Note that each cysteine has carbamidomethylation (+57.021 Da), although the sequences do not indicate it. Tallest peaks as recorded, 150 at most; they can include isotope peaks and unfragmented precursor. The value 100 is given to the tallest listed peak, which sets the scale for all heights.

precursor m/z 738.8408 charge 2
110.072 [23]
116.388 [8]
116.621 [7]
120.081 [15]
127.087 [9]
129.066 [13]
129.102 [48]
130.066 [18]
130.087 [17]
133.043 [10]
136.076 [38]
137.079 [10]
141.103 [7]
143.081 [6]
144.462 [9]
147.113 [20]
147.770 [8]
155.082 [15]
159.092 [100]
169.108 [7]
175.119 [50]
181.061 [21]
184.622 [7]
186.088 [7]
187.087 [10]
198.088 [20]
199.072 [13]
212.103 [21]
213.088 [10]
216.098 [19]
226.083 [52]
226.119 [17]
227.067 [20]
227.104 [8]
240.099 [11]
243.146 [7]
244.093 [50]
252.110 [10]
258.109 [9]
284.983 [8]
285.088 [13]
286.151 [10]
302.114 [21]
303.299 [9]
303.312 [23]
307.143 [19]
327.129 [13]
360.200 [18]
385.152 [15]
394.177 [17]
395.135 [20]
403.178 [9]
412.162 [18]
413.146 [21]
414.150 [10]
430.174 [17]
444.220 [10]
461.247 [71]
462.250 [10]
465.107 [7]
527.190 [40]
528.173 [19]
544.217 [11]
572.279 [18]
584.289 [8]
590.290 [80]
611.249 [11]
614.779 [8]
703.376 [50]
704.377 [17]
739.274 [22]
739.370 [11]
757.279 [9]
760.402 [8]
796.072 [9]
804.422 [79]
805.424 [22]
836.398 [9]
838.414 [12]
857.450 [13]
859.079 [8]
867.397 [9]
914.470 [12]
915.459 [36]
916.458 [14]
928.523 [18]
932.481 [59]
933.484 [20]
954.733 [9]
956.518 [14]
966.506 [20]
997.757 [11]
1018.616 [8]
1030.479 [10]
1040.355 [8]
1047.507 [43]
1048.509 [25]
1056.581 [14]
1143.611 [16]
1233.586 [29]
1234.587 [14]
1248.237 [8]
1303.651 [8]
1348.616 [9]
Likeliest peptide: QDWDQTIETGQR
Reliability: 0.99
Competing matches: nothing close
Modified residues: none | Elemental formula: C61H93N19O24 | Calculated monoisotopic mass: 1475.6641 Da | Cleavages seen: 10 of 11 | Protein: Tetratricopeptide repeat protein 21A (Ttc21a, Q8C0S4) | Protein's organism: Mus musculus | Residues the ladder does not order: G10-Q11
Fragment annotation: 159.09 W immonium | 175.12 y1 | 186.09 int GQ | 216.10 a2 | 226.08 b2-18 | 227.07 b2-17 | 244.09 b2 | 286.15 y2-17 | 302.11 int DW | 360.20 y3 | 412.16 b3-18 | 413.15 b3-17 | 414.15 b3-17 iso1 | 430.17 b3 | 444.22 y4-17 | 461.25 y4 | 462.25 y4 iso1 | 527.19 b4-18 | 528.17 b4-17 | 572.28 y5-18 | 590.29 y5 | 703.38 y6 | 704.38 y6 iso1 | 757.28 b6-17 | 804.42 y7 | 805.42 y7 iso1 | 914.47 y8-18 | 915.46 y8-17 | 916.46 y8-17 iso1 | 932.48 y8 | 933.48 y8 iso1 | 1030.48 y9-17 | 1047.51 y9 | 1048.51 y9 iso1 | 1233.59 y10 | 1234.59 y10 iso1 | 1348.62 y11

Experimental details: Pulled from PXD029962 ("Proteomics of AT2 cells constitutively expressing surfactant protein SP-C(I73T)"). organism=Mus musculus. Sample conditions: strain: C57BL/6J; material: isolated lung alveolar type 2 cells; genotype: Sftpc I73T knock-in (I73T/CreERT). Protease for the digest: trypsin. Note that the data were acquired on Q Exactive HF with HCD fragmentation.